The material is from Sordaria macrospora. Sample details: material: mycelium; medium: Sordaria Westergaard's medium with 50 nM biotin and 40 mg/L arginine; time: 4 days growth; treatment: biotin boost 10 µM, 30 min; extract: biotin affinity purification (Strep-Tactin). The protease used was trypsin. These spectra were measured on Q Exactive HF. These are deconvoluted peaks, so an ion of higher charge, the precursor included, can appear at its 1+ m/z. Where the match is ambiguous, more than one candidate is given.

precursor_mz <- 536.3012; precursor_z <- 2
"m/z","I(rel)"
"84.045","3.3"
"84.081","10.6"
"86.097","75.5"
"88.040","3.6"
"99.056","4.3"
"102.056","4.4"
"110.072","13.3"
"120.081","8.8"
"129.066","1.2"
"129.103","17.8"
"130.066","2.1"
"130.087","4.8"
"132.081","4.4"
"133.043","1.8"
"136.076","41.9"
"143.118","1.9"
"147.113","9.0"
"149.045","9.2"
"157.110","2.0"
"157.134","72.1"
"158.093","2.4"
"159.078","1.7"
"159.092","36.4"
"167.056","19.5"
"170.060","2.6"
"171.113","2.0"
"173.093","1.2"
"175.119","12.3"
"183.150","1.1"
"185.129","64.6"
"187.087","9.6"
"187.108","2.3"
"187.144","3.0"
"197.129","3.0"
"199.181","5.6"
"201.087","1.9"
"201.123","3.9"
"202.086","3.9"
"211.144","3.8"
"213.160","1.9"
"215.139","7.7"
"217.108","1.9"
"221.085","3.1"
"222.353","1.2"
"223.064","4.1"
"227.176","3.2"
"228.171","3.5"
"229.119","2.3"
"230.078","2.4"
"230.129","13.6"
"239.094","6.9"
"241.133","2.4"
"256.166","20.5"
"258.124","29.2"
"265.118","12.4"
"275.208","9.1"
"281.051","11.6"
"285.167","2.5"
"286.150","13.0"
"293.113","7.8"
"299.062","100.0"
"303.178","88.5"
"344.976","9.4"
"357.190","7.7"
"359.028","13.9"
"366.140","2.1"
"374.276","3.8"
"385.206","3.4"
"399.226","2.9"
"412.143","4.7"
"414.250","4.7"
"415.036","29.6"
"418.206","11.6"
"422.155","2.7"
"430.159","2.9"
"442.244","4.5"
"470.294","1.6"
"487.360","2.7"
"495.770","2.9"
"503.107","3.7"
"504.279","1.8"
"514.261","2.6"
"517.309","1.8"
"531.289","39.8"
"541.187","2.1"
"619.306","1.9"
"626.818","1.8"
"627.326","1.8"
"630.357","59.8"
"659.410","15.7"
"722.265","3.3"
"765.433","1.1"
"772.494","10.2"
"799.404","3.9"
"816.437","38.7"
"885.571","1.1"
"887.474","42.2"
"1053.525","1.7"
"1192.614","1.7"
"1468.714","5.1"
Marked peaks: y1 +R at 175.119; y2 +Q at 303.178; y3 +D at 418.206; y4 +L at 531.289; y5 +V at 630.357; y6 +W at 816.437; y7 +A at 887.474; b2 +AL at 185.129; b3 +A at 256.166; b4 +W at 442.244; y1-H2O at 157.110; y1-NH3 at 158.093; y2-H2O at 285.167; y2-NH3 at 286.150; y4-NH3 at 514.261; y6-NH3 at 799.404; a2 at 157.134; a3 at 228.171; a4 at 414.250; LD-CO internal at 201.123; VL internal at 213.160; LD internal at 229.119; AW-CO internal at 230.129; AW internal at 258.124; AWV internal at 357.190; imm Q-NH3 at 84.045; imm L/I at 86.097; imm D at 88.040; imm W at 159.092
Rank 1: ALAWVLDQR
Confidence in the match: 99%
PTMs: none
Elemental formula: C49H78N14O13
Intensity explained: 57%
Backbone bonds with an ion: 7 of 8
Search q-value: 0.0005
Protein match: Elongation factor 1 alpha-like protein (SMACR_06156, A0A8S8ZEB7)
Precursor neutral mass: 1070.588 Da
Specificity: one end was not made by the enzyme